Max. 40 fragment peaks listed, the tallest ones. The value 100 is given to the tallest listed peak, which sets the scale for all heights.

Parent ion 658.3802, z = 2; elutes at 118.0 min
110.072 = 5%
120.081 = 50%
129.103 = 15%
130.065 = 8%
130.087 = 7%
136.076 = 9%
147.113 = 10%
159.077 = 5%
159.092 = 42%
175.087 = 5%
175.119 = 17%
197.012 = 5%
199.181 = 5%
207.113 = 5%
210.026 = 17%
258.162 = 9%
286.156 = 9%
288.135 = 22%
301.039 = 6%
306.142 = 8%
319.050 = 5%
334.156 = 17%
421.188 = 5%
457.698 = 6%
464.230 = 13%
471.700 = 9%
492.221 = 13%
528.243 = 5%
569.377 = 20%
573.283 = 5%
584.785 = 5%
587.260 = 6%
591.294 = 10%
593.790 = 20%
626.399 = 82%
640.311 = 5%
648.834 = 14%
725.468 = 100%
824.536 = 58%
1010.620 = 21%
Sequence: ASFWVVGPLLAR - very high, 99%
Modified residues: none | Error: +0.8 ppm | Intensity explained: 74% | Bonds covered: 7 of 11 | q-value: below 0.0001 | Neutral mass: 1314.746 Da | Order taken from the database: A1-S2, P8-A11
Annotation: 725.468: y7 | 626.399: y6 | 824.536: y8 | 120.081: imm. F | 159.092: imm. W | 288.135: b3-H2O | 1010.620: y9 | 569.377: y5 | 334.156: int(FW) | 175.119: y1 | 492.221: b4 | 464.230: a4 | 591.294: b5 | 258.162: int(WV-CO) | 286.156: int(WV) | 306.142: b3 | 421.188: int(SFW) | 159.077: b2 | 573.283: b5-H2O

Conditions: Protein cleavage by trypsin. MS used: Q Exactive.